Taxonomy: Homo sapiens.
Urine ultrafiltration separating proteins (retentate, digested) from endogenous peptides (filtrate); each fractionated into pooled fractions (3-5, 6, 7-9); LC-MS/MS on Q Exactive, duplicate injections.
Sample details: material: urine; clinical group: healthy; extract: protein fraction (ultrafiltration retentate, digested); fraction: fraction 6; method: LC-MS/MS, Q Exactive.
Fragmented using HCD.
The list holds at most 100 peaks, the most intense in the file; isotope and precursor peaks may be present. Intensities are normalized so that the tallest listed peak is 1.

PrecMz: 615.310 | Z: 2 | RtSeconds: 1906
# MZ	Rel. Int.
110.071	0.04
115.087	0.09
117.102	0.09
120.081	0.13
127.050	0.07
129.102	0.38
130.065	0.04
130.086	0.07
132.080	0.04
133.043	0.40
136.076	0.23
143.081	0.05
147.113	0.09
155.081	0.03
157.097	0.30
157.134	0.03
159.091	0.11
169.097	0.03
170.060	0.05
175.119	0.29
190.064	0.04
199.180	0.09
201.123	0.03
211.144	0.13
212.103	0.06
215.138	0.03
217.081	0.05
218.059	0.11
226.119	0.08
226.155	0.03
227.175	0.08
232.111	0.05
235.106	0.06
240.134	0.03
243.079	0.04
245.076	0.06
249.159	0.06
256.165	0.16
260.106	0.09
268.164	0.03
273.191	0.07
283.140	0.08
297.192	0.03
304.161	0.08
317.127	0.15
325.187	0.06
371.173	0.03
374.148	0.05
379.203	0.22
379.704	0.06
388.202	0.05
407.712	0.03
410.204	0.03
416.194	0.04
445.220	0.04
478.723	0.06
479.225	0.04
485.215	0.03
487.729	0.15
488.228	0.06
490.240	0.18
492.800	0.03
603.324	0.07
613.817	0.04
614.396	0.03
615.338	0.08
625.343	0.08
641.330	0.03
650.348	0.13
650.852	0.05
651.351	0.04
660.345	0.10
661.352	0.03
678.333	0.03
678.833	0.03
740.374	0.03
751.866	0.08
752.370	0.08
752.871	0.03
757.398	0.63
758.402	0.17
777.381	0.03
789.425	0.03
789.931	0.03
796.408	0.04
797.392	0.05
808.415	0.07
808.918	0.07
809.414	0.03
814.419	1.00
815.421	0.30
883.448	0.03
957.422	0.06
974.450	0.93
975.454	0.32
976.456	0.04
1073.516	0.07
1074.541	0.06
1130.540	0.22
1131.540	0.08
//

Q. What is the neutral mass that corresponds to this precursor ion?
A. Result 1228.605 Da; calc: (m/z − 1.00728) × 2.

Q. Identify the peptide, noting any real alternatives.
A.
* VGVC[+57.0215]GPGLWER	99%

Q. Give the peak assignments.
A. y7 = 814.42, y8 = 974.45, y6 = 757.40, C(cam) immonium = 133.04, a2 = 129.10, y8 M+1 = 975.45, b2 = 157.10, y7 M+1 = 815.42, y1 = 175.12, y6^2+ = 379.20, y10 = 1130.54, y3 = 490.24, y6 M+1 = 758.40, b3 = 256.17, y8^2+ = 487.73, GVC[+57.0215] internal = 317.13, W immonium = 159.09, C[+57.0215]G internal = 218.06, y5 = 660.35, VC[+57.0215] internal = 260.11, y10 M+1 = 1131.54, y2 = 304.16, y4 = 603.32, y9 = 1073.52, y8^2+ M+1 = 488.23, y8-H2O^2+ = 478.72, GPG internal = 212.10, GPGL internal = 325.19, y6^2+ M+1 = 379.70, y8-NH3 = 957.42, VC[+57.0215]-CO internal = 232.11, GVC[+57.0215]G internal = 374.15, a4 = 388.20, y7-NH3 = 797.39, y8-H2O^2+ M+1 = 479.23, C[+57.0215]G-CO internal = 190.06, y8 M+2 = 976.46, y7-H2O = 796.41, b4 = 416.19, y7^2+ = 407.71, GP internal = 155.08, y5 M+1 = 661.35, PGL internal = 268.16, b8 = 740.37

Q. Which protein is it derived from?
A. Extracellular superoxide dismutase [Cu-Zn] (SOD3, P08294), residues 210 to 220.

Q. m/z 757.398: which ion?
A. It is y6 at m/z 757.398: the last 6 residues (PGLWER), charge 1+.